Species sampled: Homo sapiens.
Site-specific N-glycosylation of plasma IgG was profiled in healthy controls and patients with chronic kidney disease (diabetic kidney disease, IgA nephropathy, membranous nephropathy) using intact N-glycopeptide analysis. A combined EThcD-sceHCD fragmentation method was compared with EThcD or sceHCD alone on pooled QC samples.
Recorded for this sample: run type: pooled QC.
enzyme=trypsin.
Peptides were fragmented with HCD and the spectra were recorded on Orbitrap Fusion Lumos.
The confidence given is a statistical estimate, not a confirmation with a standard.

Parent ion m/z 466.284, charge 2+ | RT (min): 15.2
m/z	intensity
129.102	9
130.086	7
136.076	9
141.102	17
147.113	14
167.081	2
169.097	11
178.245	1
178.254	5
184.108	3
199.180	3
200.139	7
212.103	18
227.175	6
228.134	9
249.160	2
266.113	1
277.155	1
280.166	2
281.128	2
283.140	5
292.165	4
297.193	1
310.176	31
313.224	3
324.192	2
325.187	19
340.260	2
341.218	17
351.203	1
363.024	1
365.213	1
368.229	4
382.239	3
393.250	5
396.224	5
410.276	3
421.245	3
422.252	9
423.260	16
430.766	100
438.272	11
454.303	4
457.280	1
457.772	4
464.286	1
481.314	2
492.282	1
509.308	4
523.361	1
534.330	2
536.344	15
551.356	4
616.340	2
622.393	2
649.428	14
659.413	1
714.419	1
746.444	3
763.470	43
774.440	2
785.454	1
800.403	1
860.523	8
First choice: PALNLIYK
Confidence in the match: 70%
Runners-up: nothing close
Precursor neutral mass: 930.553 Da
Assigned peaks: {"129.10": "y1-H2O", "130.09": "y1-NH3", "136.08": "immonium Y", "141.10": "a2", "147.11": "y1", "169.10": "b2", "292.17": "y2-H2O", "310.18": "y2", "341.22": "int. LNL", "368.23": "a4", "382.24": "y6^2+", "396.22": "b4", "423.26": "y3", "454.30": "int. LNLI", "457.28": "precursor-H2O^2+", "457.77": "precursor-NH3^2+", "481.31": "a5", "492.28": "b5-NH3", "509.31": "b5", "536.34": "y4", "622.39": "b6", "746.44": "y6-NH3", "763.47": "y6", "785.45": "b7"}